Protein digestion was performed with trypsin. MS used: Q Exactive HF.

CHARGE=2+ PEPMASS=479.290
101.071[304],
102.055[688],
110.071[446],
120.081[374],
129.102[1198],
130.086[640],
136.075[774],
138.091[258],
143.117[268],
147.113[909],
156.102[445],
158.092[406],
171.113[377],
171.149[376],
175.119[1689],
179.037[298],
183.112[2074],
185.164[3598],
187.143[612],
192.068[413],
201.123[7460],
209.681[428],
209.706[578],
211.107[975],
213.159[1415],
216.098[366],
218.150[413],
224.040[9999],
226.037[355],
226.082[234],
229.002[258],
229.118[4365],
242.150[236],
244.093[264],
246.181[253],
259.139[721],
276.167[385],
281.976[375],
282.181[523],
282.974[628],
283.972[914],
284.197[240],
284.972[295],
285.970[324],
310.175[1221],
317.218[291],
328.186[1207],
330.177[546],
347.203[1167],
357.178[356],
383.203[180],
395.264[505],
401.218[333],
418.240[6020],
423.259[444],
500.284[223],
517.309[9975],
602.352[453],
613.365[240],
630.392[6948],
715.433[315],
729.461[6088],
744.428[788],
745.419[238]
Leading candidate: EVVIVAATR (near certain)
PTMs: none
Calculated mass: 956.5655 Da
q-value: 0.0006
Labelled peaks:
mz,ion
102.055,a1
143.117,internal VA-CO
158.092,y1-NH3
171.113,internal VA
175.119,y1
185.164,internal VI-CO
201.123,a2
211.107,b2-H2O
213.159,internal VI
229.118,b2
242.150,internal VAA
259.139,y2-NH3
276.167,y2
284.197,internal IVA
310.175,b3-H2O
328.186,b3
330.177,y3-NH3
347.203,y3
401.218,y4-NH3
418.240,y4
423.259,b4-H2O
500.284,y5-NH3
517.309,y5
613.365,y6-NH3
630.392,y6
729.461,y7